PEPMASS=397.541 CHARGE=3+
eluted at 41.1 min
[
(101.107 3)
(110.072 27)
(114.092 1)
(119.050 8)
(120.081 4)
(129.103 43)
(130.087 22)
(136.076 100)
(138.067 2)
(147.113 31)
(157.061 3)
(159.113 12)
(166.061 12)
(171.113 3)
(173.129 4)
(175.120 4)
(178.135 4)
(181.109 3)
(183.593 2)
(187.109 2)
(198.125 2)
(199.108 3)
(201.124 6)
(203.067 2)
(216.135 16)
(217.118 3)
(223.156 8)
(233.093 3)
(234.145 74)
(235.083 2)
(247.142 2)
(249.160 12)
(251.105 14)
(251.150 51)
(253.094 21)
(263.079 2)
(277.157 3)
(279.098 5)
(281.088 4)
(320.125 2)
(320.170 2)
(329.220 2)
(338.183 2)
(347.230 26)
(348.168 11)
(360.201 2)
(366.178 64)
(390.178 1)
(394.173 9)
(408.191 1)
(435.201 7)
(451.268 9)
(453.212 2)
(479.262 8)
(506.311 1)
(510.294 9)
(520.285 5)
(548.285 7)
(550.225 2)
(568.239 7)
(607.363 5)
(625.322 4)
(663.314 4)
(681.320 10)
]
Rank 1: LHDLSDYISK
How sure: 99%
Alternative assignments: none found
PTMs: none; Molecular formula: C53H83N13O18; Calculated monoisotopic mass: 1189.5979 Da; Share of listed intensity explained: 83%; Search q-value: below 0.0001; From protein: Sugar ABC transporter substrate-binding protein (FUT82_05780, A0AAE6M7A2); Location: 108-117; Observed mass: 1189.601 Da
Fragment annotation: 147.11: y1, 234.15: y2, 347.23: y3, 510.29: y4, 625.32: y5, 251.15: b2, 366.18: b3, 183.59: b3++, 479.26: b4, 681.32: b6, 129.10: y1-H2O, 130.09: y1-NH3, 216.14: y2-H2O, 217.12: y2-NH3, 329.22: y3-H2O, 348.17: b3-H2O, 548.29: b5-H2O, 663.31: b6-H2O, 223.16: a2, 338.18: a3, 451.27: a4, 173.13: int. LS-CO, 201.12: int. LS, 203.07: int. SD, 249.16: int. YI-CO, 251.11: int. DY-CO, 253.09: int. HD, 277.16: int. YI, 279.10: int. DY, 453.21: int. HDLS, 101.11: imm. K, 110.07: imm. H, 136.08: imm. Y

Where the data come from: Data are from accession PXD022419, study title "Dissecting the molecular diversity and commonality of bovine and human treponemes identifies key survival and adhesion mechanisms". Proteins were digested with trypsin. Source instrument: Q Exactive.